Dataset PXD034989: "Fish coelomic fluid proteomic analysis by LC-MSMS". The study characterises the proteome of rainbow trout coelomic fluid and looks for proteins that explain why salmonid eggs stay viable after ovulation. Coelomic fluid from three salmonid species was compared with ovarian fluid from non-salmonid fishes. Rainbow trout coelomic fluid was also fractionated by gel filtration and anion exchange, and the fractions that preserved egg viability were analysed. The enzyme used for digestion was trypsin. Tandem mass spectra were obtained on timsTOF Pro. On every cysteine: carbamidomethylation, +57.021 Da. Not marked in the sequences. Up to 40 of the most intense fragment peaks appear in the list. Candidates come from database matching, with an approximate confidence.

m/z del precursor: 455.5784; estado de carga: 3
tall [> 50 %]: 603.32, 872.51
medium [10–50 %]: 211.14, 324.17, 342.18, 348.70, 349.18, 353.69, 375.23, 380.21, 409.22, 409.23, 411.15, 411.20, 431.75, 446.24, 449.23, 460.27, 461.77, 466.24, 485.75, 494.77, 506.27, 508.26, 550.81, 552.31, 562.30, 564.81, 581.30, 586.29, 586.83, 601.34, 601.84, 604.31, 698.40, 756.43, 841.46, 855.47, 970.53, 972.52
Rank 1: YTLDLRPPFSR
Est. probability: 0.99
Modifications: none
Elemental formula: C63H97N17O17
Share of listed intensity explained: 51%
Precursor neutral mass: 1363.713 Da
Fragment ions:
  380.21 y6^2
  409.22 y3
  485.75 y8-17^2
  506.27 y4
  550.81 y9^2
  552.31 b9^2
  586.29 y5-17
  601.34 y10^2
  601.84 y10^2 13C
  603.32 y5
  841.46 b7-18
  855.47 y7-17
  872.51 y7